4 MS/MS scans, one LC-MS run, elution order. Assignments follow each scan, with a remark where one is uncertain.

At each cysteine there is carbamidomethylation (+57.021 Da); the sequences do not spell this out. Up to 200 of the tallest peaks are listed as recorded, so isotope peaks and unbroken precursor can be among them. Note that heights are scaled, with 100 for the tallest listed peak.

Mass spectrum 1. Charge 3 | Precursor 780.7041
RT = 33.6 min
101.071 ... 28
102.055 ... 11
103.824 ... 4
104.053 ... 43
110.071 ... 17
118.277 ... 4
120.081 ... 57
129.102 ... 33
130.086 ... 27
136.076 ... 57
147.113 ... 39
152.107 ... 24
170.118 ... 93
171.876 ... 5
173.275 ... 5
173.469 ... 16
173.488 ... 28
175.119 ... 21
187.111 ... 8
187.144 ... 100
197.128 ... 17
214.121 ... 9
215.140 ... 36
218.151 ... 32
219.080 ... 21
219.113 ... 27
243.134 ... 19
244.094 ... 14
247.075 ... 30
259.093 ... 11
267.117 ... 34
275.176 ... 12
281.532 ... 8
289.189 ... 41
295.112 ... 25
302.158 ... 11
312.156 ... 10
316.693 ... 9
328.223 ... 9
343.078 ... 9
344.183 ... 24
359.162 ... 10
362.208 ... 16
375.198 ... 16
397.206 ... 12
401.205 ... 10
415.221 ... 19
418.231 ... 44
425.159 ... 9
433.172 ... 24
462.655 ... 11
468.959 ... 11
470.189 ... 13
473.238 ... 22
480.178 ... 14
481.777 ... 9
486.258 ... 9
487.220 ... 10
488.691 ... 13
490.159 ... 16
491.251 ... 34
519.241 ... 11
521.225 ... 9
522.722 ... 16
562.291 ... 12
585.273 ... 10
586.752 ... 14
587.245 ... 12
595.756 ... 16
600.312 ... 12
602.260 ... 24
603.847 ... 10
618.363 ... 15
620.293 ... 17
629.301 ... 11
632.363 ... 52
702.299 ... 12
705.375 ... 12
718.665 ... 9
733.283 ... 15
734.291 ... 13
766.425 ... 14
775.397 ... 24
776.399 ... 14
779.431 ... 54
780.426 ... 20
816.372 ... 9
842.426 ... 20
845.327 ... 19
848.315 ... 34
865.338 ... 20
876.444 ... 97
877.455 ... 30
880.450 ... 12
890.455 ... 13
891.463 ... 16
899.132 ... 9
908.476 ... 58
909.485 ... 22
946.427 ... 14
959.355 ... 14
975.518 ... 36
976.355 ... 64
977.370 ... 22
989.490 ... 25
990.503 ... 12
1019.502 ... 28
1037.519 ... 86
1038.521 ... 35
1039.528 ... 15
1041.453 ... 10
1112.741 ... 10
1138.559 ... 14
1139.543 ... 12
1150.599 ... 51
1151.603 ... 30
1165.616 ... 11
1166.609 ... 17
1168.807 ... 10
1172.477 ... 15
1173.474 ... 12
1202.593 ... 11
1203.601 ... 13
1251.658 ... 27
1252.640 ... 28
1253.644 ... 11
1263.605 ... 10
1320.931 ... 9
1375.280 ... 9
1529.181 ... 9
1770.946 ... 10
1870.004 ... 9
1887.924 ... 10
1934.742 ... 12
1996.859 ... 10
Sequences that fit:
1. MDQDKDDQITLEEFK(hib)EAAK (prob. 90%)
Molecular formula: C99H158N24O39S | Precursor mass error: +2.8 ppm | Intensity explained: 44% | Taxon: Mus musculus
Fragment ions: 147.113 (y1); 218.151 (y2); 289.189 (y3); 418.231 (y4); 632.363 (y5); 908.476 (y7); 1037.519 (y8); 1150.599 (y9); 1251.658 (y10); 247.075 (b2); 490.159 (b4); 733.283 (b6); 848.315 (b7); 976.355 (b8); 488.691 (b8²⁺); 595.756 (b10²⁺); 129.102 (y1-H2O); 130.086 (y1-NH3); 401.205 (y4-NH3); 890.455 (y7-H2O); 891.463 (y7-NH3); 1019.502 (y8-H2O); 959.355 (b8-NH3); 480.178 (b8-NH3²⁺); 1172.477 (b10-H2O); 586.752 (b10-H2O²⁺); 587.245 (b10-NH3²⁺); 219.080 (a2); 328.223 (internal ITL); 344.183 (internal TLE); 415.221 (internal K(hib)EA); 473.238 (internal EFK(hib)-H2O); 486.258 (internal K(hib)EAA); 487.220 (internal DQDK); 491.251 (internal EFK(hib)); 562.291 (internal FK(hib)EA); 620.293 (internal EEFK(hib)); 101.071 (imm Q); 102.055 (imm E); 104.053 (imm M); 120.081 (imm F); 734.291 (b6 isotope); 909.485 (y7 isotope); 1038.521 (y8 isotope); 1039.528 (y8 2nd isotope); 1151.603 (y9 isotope); 1173.474 (b10-H2O isotope)

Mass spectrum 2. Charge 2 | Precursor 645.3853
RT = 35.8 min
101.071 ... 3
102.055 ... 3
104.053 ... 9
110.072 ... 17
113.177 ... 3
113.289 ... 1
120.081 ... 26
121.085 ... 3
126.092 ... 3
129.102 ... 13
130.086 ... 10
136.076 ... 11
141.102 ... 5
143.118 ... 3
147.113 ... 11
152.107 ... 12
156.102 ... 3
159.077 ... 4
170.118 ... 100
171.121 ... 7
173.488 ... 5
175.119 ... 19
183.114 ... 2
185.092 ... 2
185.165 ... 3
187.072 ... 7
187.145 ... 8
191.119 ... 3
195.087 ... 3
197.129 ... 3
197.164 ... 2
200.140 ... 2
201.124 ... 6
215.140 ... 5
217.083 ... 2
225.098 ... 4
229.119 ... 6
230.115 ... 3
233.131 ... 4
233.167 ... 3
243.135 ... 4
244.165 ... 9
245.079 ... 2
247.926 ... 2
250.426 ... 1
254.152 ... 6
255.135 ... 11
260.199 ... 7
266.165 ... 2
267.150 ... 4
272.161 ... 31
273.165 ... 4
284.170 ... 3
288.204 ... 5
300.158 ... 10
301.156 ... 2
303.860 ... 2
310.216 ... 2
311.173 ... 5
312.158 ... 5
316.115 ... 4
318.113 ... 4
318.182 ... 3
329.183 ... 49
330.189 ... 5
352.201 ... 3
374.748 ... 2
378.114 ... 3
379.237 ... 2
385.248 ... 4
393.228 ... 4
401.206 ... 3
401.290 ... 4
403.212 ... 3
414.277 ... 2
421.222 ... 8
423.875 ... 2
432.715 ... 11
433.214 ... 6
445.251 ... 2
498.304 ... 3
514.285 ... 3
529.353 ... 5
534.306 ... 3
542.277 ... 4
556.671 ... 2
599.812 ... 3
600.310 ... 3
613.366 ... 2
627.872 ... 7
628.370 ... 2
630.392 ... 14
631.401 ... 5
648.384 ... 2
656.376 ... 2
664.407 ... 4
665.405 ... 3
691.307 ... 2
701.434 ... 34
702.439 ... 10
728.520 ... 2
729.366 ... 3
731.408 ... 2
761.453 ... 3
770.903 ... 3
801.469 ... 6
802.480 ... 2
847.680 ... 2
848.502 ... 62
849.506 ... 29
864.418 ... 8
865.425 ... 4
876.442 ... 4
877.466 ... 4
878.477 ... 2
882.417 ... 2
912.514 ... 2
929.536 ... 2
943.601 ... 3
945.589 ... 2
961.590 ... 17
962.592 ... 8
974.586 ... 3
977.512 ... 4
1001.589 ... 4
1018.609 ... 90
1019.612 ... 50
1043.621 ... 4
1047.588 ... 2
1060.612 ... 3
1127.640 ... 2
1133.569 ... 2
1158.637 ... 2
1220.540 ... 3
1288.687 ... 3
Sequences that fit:
1. GK(hib)GLFATQLIR (prob. 90%)
Molecular formula: C59H100N16O16 | Precursor mass error: +4.4 ppm | Intensity explained: 51% | Taxon: Mus musculus
Fragment ions: 175.119 (y1); 288.204 (y2); 401.290 (y3); 529.353 (y4); 630.392 (y5); 701.434 (y6); 848.502 (y7); 961.590 (y8); 1018.609 (y9); 272.161 (b2); 329.183 (b3); 445.251 (b8²⁺); 613.366 (y5-NH3); 1001.589 (y9-NH3); 254.152 (b2-H2O); 255.135 (b2-NH3); 311.173 (b3-H2O); 312.158 (b3-NH3); 244.165 (a2); 230.115 (internal TQ); 318.182 (internal GLF); 385.248 (internal K(hib)GL); 101.071 (imm Q); 120.081 (imm F); 121.085 (imm F isotope); 273.165 (b2 isotope); 330.189 (b3 isotope); 631.401 (y5 isotope); 702.439 (y6 isotope); 849.506 (y7 isotope); 962.592 (y8 isotope); 1019.612 (y9 isotope)

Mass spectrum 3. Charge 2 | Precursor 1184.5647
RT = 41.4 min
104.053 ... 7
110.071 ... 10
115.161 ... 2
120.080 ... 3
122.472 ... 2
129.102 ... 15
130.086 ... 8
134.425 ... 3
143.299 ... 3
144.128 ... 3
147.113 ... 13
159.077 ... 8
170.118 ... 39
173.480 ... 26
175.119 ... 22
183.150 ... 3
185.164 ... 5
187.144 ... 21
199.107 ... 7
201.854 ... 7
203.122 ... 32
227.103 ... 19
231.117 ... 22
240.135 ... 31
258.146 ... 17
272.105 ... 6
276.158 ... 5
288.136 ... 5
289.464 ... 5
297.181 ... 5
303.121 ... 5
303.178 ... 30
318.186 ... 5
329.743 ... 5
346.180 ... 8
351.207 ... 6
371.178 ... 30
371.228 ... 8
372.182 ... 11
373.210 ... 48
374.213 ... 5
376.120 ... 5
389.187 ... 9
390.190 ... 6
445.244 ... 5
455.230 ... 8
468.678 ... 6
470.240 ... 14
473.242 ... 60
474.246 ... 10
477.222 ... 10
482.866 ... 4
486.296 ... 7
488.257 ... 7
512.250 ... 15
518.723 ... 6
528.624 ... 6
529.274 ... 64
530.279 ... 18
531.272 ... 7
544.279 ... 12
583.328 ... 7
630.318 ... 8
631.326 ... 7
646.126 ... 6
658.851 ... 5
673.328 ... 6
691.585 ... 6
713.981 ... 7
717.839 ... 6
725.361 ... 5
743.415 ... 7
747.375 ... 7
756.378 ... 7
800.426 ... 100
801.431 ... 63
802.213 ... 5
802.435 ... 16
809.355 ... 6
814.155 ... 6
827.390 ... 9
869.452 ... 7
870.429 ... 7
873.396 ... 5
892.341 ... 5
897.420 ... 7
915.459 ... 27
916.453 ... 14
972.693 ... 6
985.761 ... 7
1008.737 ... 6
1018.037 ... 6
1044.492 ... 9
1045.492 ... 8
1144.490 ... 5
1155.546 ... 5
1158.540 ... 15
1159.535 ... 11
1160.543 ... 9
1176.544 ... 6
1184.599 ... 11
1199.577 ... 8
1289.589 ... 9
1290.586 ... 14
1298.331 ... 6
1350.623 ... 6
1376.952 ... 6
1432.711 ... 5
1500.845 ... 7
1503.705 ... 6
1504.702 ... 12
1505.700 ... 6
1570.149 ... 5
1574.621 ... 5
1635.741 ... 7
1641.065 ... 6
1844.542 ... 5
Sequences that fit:
1. MVGTVIMMK(hib)MN(deam)EDGLTPEQR isolated at M+1 (prob. 80%)
2. MVGTVIMMK(hib)MNEDGLTPEQR isolated at M+2 (prob. 10%)
Either deamidation, or the instrument picked a heavier isotope.
Taxon: Mus musculus
Fragment ions under the best match: 175.119 (y1); 303.178 (y2); 529.274 (y4); 630.318 (y5); 743.415 (y6); 800.426 (y7); 915.459 (y8); 1044.492 (y9); 1290.586 (y11); 1504.702 (y12); 1635.741 (y13); 231.117 (b2); 288.136 (b3); 389.187 (b4); 488.257 (b5); 512.250 (y4-NH3); 809.355 (y13-H2O²⁺); 371.178 (b4-H2O); 470.240 (b5-H2O); 583.328 (b6-H2O); 717.839 (b12-H2O²⁺); 203.122 (a2); 240.135 (internal VGT-H2O); 258.146 (internal VGT); 371.228 (internal GTVI); 376.120 (internal MN(deam)E); 477.222 (internal MMK(hib)); 104.053 (imm M); 372.182 (b4-H2O isotope); 530.279 (y4 isotope); 631.326 (y5 isotope); 801.431 (y7 isotope); 802.435 (y7 2nd isotope); 1045.492 (y9 isotope); 1505.700 (y12 isotope)

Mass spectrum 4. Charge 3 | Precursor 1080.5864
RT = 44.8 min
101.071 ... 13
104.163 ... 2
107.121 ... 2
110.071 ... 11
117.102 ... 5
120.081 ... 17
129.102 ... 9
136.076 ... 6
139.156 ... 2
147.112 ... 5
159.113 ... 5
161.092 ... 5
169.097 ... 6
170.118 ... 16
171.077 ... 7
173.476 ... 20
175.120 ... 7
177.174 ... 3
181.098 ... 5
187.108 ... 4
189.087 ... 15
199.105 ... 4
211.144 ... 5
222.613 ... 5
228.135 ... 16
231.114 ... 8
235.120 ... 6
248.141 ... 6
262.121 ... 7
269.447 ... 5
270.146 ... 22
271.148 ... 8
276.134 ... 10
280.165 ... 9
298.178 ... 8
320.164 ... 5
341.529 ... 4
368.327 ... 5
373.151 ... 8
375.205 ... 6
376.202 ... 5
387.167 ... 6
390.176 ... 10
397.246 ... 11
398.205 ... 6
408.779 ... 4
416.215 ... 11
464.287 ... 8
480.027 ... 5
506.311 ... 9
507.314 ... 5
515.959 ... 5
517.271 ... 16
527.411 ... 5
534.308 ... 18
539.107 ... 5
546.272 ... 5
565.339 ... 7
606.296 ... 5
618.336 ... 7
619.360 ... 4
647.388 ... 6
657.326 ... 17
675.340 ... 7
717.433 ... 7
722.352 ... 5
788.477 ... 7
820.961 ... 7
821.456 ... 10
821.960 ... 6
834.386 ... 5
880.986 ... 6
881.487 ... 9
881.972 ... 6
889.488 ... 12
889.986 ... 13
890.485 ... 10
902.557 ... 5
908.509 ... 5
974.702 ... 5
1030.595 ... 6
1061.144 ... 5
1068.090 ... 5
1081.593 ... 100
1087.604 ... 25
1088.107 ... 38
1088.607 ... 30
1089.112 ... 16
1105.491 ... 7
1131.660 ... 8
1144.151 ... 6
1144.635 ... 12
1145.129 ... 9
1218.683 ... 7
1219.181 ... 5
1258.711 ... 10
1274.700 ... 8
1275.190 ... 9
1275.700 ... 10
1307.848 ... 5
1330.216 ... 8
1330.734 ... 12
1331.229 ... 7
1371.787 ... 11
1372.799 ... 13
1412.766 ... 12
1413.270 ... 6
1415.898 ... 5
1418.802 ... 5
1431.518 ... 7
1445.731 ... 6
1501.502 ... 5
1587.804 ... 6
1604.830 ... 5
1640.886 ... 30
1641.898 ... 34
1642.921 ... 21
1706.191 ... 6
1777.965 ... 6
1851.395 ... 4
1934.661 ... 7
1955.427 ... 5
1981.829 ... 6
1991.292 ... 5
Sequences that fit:
1. TSVQFQNFLPTVVHPGDLQTQLAVQTK(hib)R isolated at M+1 (prob. 40%)
Fragment ions: 175.120 (y1); 717.433 (y5); 788.477 (y6); 1258.711 (y10); 1371.787 (y11); 1640.886 (y14); 820.961 (y14²⁺); 1777.965 (y15); 889.488 (y15²⁺); 1087.604 (y19²⁺); 1144.151 (y20²⁺); 1274.700 (y22²⁺); 189.087 (b2); 416.215 (b4); 506.311 (y8-H2O²⁺); 880.986 (y15-NH3²⁺); 1330.216 (y23-NH3²⁺); 171.077 (b2-H2O); 270.146 (b3-H2O); 398.205 (b4-H2O); 161.092 (a2); 280.165 (internal PTV-H2O); 298.178 (internal PTV); 375.205 (internal VQF); 390.176 (internal FQN); 397.246 (internal PTVV); 534.308 (internal PTVVH); 101.071 (imm Q); 110.071 (imm H); 120.081 (imm F); 271.148 (b3-H2O isotope); 821.456 (y14²⁺ isotope); 821.960 (y14²⁺ 2nd isotope); 881.487 (y15-NH3²⁺ isotope); 889.986 (y15²⁺ isotope); 890.485 (y15²⁺ 2nd isotope); 1088.107 (y19²⁺ isotope); 1088.607 (y19²⁺ 2nd isotope); 1089.112 (y19²⁺ 3rd isotope); 1372.799 (y11 isotope); 1641.898 (y14 isotope)

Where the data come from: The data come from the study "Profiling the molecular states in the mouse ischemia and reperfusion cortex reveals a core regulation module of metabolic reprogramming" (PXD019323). Species of origin: Mus musculus. enzyme=trypsin. Fragment spectra were generated by HCD and measured on Q Exactive Plus.